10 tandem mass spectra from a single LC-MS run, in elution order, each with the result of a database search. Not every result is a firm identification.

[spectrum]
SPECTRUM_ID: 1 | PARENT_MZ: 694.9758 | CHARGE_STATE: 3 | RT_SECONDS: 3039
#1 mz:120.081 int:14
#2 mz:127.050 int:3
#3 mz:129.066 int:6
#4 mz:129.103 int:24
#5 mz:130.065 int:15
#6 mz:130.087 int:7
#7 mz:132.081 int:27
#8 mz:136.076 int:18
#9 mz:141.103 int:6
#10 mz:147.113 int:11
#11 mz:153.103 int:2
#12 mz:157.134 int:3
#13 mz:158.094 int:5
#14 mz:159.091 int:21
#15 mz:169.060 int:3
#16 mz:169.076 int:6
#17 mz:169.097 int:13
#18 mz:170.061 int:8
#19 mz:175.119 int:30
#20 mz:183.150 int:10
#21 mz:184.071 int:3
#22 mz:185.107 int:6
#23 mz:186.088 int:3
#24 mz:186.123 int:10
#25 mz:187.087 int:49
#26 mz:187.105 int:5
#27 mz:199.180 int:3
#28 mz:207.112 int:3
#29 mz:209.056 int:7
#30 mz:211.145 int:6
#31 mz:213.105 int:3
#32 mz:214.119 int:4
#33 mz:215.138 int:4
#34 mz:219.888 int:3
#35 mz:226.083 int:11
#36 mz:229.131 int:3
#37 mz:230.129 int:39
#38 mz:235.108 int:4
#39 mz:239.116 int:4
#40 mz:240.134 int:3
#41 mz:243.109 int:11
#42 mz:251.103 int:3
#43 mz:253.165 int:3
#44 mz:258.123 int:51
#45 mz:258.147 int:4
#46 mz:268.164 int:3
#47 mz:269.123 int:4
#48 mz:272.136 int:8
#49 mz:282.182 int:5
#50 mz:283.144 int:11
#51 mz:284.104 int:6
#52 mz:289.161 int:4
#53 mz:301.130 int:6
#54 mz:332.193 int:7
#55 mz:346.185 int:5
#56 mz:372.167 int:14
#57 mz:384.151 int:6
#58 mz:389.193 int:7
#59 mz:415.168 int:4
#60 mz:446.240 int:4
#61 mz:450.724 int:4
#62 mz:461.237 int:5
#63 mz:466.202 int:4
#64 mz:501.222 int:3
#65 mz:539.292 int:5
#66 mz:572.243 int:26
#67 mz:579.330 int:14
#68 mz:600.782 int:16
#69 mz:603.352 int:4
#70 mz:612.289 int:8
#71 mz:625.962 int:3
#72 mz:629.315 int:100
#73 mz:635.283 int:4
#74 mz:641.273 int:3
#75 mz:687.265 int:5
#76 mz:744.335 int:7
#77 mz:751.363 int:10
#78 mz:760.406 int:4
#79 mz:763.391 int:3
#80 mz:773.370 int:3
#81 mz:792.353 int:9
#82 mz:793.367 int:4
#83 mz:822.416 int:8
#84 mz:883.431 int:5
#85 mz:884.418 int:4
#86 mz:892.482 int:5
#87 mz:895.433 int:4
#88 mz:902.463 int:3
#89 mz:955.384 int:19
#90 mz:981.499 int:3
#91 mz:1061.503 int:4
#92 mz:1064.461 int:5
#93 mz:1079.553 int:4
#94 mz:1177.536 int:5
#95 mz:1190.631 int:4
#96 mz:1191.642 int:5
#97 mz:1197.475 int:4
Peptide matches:
* AWNQPGNN(+0.98)GQDRDPWGNR - 0.80
* AWNQPGN(+0.98)NGQDRDPWGNR - 0.10
Source protein: Protein HflK (hflK, B4F268)
What each peak is under the best match: 175.119 y1, 289.161 y2, 346.185 y3, 629.315 y5, 744.335 y6, 450.724 y7²⁺, 600.782 y10²⁺, 792.353 y14²⁺, 258.123 b2, 372.167 b3, 158.094 y1-NH3, 272.136 y2-NH3, 612.289 y5-NH3, 883.431 y7-NH3, 230.129 a2, 269.123 int(PGN), 384.151 int(PGNN(+0.98)), 159.091 W immonium

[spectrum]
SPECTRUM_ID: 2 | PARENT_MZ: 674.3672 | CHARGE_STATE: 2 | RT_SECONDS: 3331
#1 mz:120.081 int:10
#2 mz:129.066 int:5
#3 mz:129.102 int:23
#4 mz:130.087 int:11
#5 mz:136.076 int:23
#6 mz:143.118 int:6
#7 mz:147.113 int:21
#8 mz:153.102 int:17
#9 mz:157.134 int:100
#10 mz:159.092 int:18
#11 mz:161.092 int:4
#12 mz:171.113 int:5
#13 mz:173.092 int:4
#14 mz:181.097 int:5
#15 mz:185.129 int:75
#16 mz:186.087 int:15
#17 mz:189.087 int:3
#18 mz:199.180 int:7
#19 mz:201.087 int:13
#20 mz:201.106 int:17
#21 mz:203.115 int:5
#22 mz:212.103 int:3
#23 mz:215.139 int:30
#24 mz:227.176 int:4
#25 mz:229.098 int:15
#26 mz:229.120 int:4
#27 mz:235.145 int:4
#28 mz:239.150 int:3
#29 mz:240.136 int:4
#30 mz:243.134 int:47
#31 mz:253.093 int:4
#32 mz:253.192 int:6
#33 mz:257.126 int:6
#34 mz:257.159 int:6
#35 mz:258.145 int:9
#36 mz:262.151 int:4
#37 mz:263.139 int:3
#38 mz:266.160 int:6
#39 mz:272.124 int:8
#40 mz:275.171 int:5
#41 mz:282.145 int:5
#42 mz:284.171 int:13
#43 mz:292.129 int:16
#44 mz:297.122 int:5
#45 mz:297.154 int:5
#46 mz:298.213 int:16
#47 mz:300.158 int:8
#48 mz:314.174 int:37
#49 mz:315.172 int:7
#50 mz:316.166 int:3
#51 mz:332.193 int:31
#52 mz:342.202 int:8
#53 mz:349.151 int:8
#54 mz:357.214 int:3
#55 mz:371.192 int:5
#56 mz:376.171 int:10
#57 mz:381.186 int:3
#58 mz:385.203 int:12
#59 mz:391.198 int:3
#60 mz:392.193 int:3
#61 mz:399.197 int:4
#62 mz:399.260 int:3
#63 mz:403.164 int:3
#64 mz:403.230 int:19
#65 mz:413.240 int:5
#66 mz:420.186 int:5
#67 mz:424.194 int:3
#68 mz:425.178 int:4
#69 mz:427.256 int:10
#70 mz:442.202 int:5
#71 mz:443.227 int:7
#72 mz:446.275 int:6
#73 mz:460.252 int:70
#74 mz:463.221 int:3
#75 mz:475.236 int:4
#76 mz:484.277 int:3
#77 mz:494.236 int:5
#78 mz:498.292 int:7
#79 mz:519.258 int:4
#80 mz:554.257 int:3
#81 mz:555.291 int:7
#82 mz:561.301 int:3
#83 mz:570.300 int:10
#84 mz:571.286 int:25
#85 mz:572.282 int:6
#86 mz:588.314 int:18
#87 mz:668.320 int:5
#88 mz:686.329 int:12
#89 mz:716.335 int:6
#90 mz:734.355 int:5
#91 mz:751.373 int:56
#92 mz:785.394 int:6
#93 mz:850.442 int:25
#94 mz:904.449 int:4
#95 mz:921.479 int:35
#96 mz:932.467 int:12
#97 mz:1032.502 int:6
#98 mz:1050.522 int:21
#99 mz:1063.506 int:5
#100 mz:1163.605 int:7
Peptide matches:
* AIIEAVYQGAGQK - 0.99
Precursor error: +0.3 ppm
Bonds covered: 11 of 12
Source protein: Dipeptide ABC transporter, substrate-binding protein (dppA, B4EZ87)
What each peak is: 147.113 y1, 275.171 y2, 332.193 y3, 403.230 y4, 460.252 y5, 588.314 y6, 751.373 y7, 850.442 y8, 921.479 y9, 1050.522 y10, 1163.605 y11, 185.129 b2, 298.213 b3, 427.256 b4, 498.292 b5, 129.102 y1-H2O, 130.087 y1-NH3, 257.159 y2-H2O, 258.145 y2-NH3, 443.227 y5-NH3, 571.286 y6-NH3, 904.449 y9-NH3, 1032.502 y10-H2O, 157.134 a2, 399.260 a4, 129.066 int(GA), 143.118 int(AV-CO), 171.113 int(AV), 173.092 int(EA-CO), 186.087 int(QG), 199.180 int(II-CO), 201.087 int(EA), 215.139 int(IE-CO), 227.176 int(II), 235.145 int(VY-CO), 243.134 int(IE), 257.126 int(QGA), 263.139 int(VY), 282.145 int(EAV-H2O), 292.129 int(YQ), 300.158 int(EAV), 349.151 int(YQG), 391.198 int(VYQ), 413.240 int(IEAV), 420.186 int(YQGA), 463.221 int(EAVY), 136.076 Y immonium

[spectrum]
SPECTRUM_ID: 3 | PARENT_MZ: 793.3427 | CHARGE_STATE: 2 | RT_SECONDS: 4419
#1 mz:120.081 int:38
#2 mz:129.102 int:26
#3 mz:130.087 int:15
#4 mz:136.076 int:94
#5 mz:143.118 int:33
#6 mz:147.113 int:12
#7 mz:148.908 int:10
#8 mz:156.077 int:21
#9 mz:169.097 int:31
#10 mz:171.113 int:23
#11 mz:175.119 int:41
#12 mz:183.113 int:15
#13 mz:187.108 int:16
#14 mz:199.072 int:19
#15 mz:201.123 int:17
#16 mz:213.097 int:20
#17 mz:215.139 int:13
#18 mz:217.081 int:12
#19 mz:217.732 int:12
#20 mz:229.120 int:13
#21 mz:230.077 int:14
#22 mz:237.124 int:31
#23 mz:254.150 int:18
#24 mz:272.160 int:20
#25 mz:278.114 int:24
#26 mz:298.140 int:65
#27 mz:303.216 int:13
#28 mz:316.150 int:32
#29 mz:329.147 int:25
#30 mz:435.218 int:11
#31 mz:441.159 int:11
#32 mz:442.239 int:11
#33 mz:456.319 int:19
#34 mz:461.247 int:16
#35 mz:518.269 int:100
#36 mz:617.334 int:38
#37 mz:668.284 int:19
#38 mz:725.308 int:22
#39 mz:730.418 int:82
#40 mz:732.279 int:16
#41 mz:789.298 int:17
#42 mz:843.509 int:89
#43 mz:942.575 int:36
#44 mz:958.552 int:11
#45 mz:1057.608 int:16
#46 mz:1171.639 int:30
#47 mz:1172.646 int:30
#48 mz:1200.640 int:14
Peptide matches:
* GITYTNFGPGM(+15.99)SMGH - 0.50
* GITYTNFGPGMSM(+15.99)GH - 0.40
* GITYTNFGP(+15.99)GMSMGH - 0.05
Localization is not certain.
Source protein: Meso-diaminopimelate D-dehydrogenase (PMI0150, B4EU88)
What each peak is under the best match: 156.077 y1, 213.097 y2, 732.279 y7, 789.298 y8, 171.113 b2, 272.160 b3, 435.218 b4, 668.284 y7-CH4SO, 254.150 b3-H2O, 518.269 b5-H2O, 143.118 a2, 120.081 F immonium, 136.076 Y immonium

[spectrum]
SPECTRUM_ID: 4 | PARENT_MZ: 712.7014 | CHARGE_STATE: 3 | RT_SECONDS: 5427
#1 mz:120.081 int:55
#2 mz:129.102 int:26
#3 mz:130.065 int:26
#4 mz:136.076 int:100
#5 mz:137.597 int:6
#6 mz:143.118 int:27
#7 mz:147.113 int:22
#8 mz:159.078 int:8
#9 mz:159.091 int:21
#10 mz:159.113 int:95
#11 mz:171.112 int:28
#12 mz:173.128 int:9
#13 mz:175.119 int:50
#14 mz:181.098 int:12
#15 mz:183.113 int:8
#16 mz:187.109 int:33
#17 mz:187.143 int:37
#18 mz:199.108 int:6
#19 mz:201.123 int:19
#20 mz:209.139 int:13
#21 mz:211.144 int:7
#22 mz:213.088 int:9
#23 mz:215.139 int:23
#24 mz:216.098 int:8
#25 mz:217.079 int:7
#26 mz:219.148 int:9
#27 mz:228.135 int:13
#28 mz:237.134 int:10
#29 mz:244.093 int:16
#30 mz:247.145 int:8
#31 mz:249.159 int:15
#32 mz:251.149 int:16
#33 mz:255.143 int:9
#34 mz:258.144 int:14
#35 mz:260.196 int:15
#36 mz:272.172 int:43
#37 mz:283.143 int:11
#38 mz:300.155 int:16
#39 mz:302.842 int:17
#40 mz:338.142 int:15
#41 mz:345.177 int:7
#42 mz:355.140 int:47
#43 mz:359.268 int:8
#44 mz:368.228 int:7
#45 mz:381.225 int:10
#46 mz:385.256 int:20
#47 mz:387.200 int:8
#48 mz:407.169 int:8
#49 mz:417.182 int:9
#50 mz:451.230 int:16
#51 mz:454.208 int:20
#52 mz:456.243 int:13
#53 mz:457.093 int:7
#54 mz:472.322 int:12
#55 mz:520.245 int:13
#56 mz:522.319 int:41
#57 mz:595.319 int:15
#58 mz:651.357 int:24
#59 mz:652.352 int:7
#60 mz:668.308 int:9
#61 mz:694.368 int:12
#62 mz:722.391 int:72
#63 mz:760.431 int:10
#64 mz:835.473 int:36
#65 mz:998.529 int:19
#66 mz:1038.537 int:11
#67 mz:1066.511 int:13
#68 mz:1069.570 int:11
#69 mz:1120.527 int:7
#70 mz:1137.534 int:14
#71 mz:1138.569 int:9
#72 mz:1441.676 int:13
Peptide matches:
* SVASLHVDEQAYIAEHLPR at M+1 - 0.99
Bonds covered: 13 of 18
Source protein: Magnesium transporter MgtE (PMI1580, B4EY94)
What each peak is: 175.119 y1, 272.172 y2, 385.256 y3, 522.319 y4, 651.357 y5, 722.391 y6, 835.473 y7, 998.529 y8, 1069.570 y9, 187.109 b2, 258.144 b3, 345.177 b4, 595.319 b6, 1066.511 b10, 1137.534 b11, 255.143 y2-NH3, 368.228 y3-NH3, 1120.527 b11-NH3, 159.113 a2, 143.118 int(VA-CO), 159.078 int(AS), 171.112 int(VA), 173.128 int(SL-CO), 183.113 int(SL-H2O), 201.123 int(SL), 209.139 int(HV-CO), 211.144 int(LP), 237.134 int(HV), 251.149 int(LH), 451.230 int(IAEH), 136.076 Y immonium

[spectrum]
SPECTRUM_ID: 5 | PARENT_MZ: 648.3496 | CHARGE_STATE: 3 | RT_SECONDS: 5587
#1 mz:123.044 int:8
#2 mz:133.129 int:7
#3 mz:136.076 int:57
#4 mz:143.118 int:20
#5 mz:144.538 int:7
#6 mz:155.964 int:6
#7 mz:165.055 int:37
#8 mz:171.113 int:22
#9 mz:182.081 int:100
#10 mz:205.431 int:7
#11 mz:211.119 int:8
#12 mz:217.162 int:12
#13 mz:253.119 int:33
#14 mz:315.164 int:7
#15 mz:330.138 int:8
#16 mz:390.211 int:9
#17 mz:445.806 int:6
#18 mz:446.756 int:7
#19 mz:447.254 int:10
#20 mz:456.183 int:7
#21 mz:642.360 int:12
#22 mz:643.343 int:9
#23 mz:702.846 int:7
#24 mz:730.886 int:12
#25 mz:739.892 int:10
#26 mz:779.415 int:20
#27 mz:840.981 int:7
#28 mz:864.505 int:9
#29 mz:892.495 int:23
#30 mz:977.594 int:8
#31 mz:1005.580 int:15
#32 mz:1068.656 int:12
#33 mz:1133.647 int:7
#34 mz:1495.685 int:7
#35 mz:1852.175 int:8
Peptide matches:
* RPSISTHLLGSNASGIVAY - 0.90
Precursor error: -0.1 ppm
Bonds covered: 7 of 18
Source protein: Universal stress protein (uspG1, B4EX84)
What each peak is: 182.081 y1, 253.119 y2, 642.360 b6, 779.415 b7, 390.211 b7²⁺, 892.495 b8, 446.756 b8²⁺, 1005.580 b9, 739.892 b15²⁺, 730.886 b15-H2O²⁺, 864.505 a8, 977.594 a9, 143.118 int(LG-CO), 171.113 int(LG), 136.076 Y immonium

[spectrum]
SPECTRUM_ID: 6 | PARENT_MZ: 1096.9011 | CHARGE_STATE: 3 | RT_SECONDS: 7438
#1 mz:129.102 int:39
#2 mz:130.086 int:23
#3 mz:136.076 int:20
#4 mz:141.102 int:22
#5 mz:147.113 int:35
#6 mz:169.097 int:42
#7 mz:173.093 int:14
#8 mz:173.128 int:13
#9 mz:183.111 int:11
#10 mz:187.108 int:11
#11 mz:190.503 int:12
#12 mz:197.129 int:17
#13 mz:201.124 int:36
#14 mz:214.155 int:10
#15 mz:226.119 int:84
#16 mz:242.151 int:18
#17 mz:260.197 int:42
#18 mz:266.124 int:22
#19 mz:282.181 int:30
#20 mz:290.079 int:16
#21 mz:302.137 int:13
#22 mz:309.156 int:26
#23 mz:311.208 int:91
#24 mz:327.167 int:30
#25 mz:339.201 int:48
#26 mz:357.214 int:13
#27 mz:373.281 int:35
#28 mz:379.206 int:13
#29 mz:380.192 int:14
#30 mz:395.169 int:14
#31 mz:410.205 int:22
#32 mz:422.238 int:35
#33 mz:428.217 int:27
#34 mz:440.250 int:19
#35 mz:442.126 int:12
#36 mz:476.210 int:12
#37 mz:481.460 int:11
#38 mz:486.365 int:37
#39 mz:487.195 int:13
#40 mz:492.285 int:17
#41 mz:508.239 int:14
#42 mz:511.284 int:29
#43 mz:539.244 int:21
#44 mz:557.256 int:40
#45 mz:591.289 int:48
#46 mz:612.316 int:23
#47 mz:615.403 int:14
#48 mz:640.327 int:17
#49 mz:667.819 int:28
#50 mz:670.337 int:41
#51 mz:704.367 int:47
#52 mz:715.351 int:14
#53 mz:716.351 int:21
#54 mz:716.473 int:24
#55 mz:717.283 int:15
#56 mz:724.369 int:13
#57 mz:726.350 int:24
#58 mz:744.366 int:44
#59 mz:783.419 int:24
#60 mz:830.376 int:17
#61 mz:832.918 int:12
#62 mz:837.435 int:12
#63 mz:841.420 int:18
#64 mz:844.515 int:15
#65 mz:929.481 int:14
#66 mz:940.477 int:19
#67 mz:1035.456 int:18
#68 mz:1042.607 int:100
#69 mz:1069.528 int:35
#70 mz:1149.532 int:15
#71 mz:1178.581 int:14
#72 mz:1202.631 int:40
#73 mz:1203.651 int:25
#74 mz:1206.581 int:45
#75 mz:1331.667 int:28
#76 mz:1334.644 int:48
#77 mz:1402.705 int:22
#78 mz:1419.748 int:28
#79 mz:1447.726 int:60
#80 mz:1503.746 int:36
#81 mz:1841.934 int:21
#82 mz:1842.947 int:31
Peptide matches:
* LSVGYSHPVEHQLPAGITAEC(+57.02)PTQTEILLK - 0.99
Precursor error: -1.4 ppm
Bonds covered: 21 of 29
Source protein: Large ribosomal subunit protein uL6 (rplF, B4F1J9)
What each peak is: 147.113 y1, 260.197 y2, 373.281 y3, 486.365 y4, 615.403 y5, 844.515 y7, 1042.607 y9, 1202.631 y10, 1331.667 y11, 1402.705 y12, 1503.746 y13, 837.435 y15²⁺, 1841.934 y17, 201.124 b2, 357.214 b4, 744.366 b7, 841.420 b8, 940.477 b9, 1069.528 b10, 1206.581 b11, 1334.644 b12, 667.819 b12²⁺, 1447.726 b13, 724.369 b13²⁺, 129.102 y1-H2O, 130.086 y1-NH3, 183.111 b2-H2O, 282.181 b3-H2O, 339.201 b4-H2O, 726.350 b7-H2O, 715.351 b13-H2O²⁺, 173.128 a2, 141.102 int(PA-CO), 169.097 int(PA), 173.093 int(TA), 187.108 int(SV), 197.129 int(PV), 214.155 int(QL-CO), 226.119 int(PAG), 242.151 int(QL), 266.124 int(HQ), 290.079 int(EC(+57.02)), 309.156 int(PTQ-H2O), 327.167 int(PTQ), 379.206 int(HQL), 440.250 int(PAGIT), 487.195 int(C(+57.02)PTQ), 511.284 int(PAGITA), 557.256 int(PTQTE), 591.289 int(PVEHQ), 670.337 int(PTQTEI), 704.367 int(PVEHQL), 136.076 Y immonium, 1842.947 y17 iso1

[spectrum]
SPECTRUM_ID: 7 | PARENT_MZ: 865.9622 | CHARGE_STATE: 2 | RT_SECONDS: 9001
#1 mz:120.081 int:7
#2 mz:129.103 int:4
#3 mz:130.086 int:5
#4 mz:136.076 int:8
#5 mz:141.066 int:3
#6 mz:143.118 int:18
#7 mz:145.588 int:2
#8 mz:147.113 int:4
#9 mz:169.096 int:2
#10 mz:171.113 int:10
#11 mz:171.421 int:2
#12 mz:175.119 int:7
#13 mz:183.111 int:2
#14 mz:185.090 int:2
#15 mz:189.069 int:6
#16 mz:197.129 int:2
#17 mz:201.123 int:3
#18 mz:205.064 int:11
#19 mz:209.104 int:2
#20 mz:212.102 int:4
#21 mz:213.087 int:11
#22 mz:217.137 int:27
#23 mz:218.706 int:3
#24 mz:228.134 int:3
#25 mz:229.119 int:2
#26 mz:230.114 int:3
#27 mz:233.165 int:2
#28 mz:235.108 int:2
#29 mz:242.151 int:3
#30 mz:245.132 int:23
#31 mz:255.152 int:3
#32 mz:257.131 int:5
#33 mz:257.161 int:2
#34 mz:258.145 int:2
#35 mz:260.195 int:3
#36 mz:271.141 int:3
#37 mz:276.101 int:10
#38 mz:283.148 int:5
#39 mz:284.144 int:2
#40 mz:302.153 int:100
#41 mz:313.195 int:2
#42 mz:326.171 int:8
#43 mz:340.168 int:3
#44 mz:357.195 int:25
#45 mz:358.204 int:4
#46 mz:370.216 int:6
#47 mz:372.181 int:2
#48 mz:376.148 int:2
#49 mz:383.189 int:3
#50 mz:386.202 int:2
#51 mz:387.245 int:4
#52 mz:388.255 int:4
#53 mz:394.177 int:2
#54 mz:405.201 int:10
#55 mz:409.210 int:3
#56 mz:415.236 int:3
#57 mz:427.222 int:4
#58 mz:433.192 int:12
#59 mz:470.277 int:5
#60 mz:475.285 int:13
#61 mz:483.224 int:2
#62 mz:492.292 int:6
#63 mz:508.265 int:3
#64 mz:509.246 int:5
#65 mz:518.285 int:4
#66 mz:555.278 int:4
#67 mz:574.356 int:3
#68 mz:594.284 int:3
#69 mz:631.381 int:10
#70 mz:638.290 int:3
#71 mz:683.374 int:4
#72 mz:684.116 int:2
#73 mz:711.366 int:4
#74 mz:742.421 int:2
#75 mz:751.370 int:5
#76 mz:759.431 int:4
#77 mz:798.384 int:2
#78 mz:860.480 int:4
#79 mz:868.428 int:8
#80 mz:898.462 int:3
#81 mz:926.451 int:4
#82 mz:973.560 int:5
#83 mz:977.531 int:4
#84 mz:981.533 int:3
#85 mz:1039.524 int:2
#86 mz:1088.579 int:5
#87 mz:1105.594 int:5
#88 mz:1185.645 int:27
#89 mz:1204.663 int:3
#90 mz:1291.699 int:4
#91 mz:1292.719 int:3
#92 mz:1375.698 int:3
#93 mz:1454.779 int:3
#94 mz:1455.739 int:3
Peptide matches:
* MLGMIPDLTQGVSGAIK - 0.99
Precursor error: -0.5 ppm
Bonds covered: 14 of 16
Source protein: Conjugal transfer protein (pilX10, B1VJ55)
What each peak is: 147.113 y1, 260.195 y2, 388.255 y4, 475.285 y5, 574.356 y6, 631.381 y7, 759.431 y8, 860.480 y9, 973.560 y10, 1088.579 y11, 1185.645 y12, 245.132 b2, 302.153 b3, 433.192 b4, 129.103 y1-H2O, 130.086 y1-NH3, 742.421 y8-NH3, 284.144 b3-H2O, 217.137 a2, 405.201 a4, 143.118 int(LG-CO), 171.113 int(LG), 185.090 int(PD-CO), 189.069 int(GM), 201.123 int(DL-CO), 212.102 int(TQ-H2O), 213.087 int(PD), 229.119 int(DL), 230.114 int(TQ), 242.151 int(GAI), 326.171 int(IPD), 386.202 int(TQGV), 415.236 int(LGMI), 555.278 int(PDLTQ)

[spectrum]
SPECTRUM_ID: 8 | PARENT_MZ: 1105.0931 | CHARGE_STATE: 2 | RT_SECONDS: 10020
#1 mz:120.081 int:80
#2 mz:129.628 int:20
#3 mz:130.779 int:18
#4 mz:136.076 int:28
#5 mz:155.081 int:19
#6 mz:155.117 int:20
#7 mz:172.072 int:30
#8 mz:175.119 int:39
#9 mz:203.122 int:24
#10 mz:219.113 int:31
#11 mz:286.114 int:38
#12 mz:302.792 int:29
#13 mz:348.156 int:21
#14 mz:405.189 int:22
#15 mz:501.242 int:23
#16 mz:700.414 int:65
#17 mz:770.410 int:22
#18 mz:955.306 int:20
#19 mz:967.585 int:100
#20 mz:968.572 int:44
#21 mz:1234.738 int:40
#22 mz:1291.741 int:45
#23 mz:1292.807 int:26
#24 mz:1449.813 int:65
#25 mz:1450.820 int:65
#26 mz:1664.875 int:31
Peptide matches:
* GNNFIDVGTGPGLPGIPLAIMR - 0.90
Precursor error: -0.4 ppm
Bonds covered: 8 of 21
Source protein: Ribosomal RNA small subunit methyltransferase G (gidB, B4F0D9)
What each peak is: 175.119 y1, 700.414 y6, 967.585 y9, 1234.738 y12, 1291.741 y13, 1449.813 y15, 172.072 b2, 286.114 b3, 155.081 int(GP), 120.081 F immonium, 1450.820 y15 iso1

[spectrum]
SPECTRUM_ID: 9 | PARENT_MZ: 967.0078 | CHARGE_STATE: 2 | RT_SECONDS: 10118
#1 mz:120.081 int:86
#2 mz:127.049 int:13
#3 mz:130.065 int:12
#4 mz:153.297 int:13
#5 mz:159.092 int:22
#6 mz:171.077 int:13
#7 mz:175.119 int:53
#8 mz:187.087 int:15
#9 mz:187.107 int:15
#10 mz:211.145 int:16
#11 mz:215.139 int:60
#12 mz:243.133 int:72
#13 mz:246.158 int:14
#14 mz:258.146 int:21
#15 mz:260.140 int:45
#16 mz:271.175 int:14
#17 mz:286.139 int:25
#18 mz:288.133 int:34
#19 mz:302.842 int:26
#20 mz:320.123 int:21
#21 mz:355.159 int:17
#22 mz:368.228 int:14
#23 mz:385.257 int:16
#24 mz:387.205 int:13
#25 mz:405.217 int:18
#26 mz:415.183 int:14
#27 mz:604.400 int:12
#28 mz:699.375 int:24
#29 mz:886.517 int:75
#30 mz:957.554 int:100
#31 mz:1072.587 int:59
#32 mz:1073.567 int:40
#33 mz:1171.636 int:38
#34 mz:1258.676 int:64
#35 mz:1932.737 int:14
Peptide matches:
* LEFN(+0.98)GLSVDAPLMSIVAR - 0.90
Precursor error: -0.8 ppm
Bonds covered: 8 of 17
Source protein: D-methionine ABC transporter, ATP-binding protein (metN, B4F244)
What each peak is: 175.119 y1, 246.158 y2, 886.517 y8, 957.554 y9, 1072.587 y10, 1171.636 y11, 1258.676 y12, 243.133 b2, 215.139 a2, 187.107 int(SV), 211.145 int(PL), 258.146 int(GLS), 286.139 int(N(+0.98)GL), 320.123 int(FN(+0.98)G), 120.081 F immonium

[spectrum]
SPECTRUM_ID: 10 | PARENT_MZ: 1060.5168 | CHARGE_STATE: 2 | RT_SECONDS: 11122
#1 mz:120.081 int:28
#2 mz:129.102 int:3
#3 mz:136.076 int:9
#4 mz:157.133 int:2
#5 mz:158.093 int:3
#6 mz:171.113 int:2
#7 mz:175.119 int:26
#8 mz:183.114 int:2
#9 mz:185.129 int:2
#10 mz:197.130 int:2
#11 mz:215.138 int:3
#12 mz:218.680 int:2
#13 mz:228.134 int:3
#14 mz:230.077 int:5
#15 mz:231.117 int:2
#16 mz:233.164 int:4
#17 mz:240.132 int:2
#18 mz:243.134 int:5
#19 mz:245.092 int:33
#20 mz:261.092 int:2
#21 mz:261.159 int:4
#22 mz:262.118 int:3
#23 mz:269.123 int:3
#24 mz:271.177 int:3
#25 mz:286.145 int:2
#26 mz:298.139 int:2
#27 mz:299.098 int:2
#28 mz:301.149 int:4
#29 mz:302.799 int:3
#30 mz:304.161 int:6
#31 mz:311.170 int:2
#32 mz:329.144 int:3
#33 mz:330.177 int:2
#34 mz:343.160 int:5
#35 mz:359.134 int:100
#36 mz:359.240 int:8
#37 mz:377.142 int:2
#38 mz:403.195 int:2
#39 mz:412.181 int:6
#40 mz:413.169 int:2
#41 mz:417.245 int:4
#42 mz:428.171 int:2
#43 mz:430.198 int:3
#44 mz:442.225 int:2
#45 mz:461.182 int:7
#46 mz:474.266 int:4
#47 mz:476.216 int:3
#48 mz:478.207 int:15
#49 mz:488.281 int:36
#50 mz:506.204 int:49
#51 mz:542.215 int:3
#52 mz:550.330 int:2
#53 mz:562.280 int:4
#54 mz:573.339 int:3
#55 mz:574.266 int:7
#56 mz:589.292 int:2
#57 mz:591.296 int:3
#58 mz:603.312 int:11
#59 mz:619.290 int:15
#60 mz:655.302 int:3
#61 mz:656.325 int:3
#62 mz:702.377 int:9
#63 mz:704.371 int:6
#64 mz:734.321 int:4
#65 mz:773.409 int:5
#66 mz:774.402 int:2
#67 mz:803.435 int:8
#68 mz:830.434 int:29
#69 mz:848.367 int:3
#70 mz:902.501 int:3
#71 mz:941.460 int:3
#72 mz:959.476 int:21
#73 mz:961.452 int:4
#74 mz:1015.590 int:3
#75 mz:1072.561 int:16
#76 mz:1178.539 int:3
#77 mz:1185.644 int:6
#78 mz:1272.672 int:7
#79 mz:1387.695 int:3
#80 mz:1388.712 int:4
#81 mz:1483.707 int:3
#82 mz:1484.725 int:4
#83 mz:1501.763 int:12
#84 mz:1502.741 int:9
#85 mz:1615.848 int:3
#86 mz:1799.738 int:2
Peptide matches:
* FNN(-17.03)FINDSLLEGAVDALER - 0.45
* FN(-17.03)NFINDSLLEGAVDALER - 0.30
Localization is not certain.
What each peak is under the best match: 175.119 y1, 304.161 y2, 417.245 y3, 488.281 y4, 603.312 y5, 702.377 y6, 773.409 y7, 830.434 y8, 959.476 y9, 1072.561 y10, 1185.644 y11, 1272.672 y12, 1387.695 y13, 262.118 b2, 359.134 b3, 506.204 b4, 619.290 b5, 158.093 y1-NH3, 941.460 y9-H2O, 1484.725 y14-NH3, 245.092 b2-NH3, 478.207 a4, 157.133 int(AL-CO), 171.113 int(AV), 185.129 int(AL), 215.138 int(LE-CO), 228.134 int(IN), 230.077 int(ND), 233.164 int(FI-CO), 243.134 int(LE), 261.159 int(FI), 343.160 int(IND), 120.081 F immonium

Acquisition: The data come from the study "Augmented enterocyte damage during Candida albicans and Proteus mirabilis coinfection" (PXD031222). Organisms in this study: Candida albicans and Proteus mirabilis HI4320. Conditions of this sample: strain: HI4320; medium: KBM cell culture medium; treatment: none (unconditioned medium); time: 5 h. The sample was digested using trypsin. Data acquired on Q Exactive HF.